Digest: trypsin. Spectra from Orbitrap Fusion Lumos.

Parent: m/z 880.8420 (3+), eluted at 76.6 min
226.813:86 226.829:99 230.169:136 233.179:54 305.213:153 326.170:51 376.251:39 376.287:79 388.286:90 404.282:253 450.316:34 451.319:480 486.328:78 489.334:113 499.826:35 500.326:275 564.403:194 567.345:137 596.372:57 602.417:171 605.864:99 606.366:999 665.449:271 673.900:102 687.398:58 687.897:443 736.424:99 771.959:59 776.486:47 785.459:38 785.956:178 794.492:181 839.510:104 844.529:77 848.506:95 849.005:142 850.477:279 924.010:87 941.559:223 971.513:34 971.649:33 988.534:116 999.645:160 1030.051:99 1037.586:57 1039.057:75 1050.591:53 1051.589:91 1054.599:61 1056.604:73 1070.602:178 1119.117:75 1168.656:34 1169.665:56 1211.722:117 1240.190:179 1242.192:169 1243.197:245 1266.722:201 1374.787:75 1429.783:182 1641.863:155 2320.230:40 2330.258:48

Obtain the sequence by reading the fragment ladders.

A neutral mass of 2639.504 Da follows from the precursor at m/z 880.8420 with charge 3+.

y series, read from the C-terminus, beginning at water plus a proton (19.018):
y1 451.319: +432.301 = K(+304.21)
y2 564.403: +113.084 = L/I
y3 665.449: +101.046 = T
y4 794.492: +129.043 = E
y5 941.559: +147.067 = F
y6 1070.602: +129.043 = E
y7 1169.665: +99.063 = V
y8 1266.722: +97.057 = P
y9 1429.783: +163.061 = Y
y11 1641.863: +212.080 = possibly D + P (order not shown)
Remainder from the last y ion to MH+: 998.65 = residues not identified by this step

b series, N-terminal residue first, counted from a proton (1.007):
b1 404.282: +403.275 = V with the terminal +304.21
b2 567.345: +163.063 = Y
b3 999.645: +432.300 = K(+304.21)
b5 1211.722: +212.077 = possibly D + P (order not shown)
b6 1374.787: +163.065 = Y

These singly charged ions give only part of the sequence: (tmtpro)-VYK(tmtpro)<212.077>YPVEFETLK(tmtpro). Leu and Ile weigh the same, so both are written L.

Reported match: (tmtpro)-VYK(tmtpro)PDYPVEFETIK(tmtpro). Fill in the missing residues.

- PD: calculated 212.080, observed 212.077
Peptide mass: 2639.503 Da (calculated).

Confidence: confident, 99%
Identified fragments: whole tag 305.213, int(PVE) 326.170, a1 376.287, b1 404.282, y1 451.319, b3²⁺ 500.326, y2 564.403, b2 567.345, int(YK(tmtpro)) 596.372, b5²⁺ 606.366, y3 665.449, b6²⁺ 687.897, b7²⁺ 736.424, y4-H2O 776.486, b8²⁺ 785.956, y4 794.492, b9²⁺ 850.477, b10²⁺ 924.010, y5 941.559, a3 971.649, b11²⁺ 988.534, b3 999.645, b12-H2O²⁺ 1030.051, y12²⁺ 1037.586, b12²⁺ 1039.057, y6 1070.602, y13²⁺ 1119.117, y7 1169.665, b5 1211.722, y8 1266.722, b6 1374.787, y9 1429.783, y11 1641.863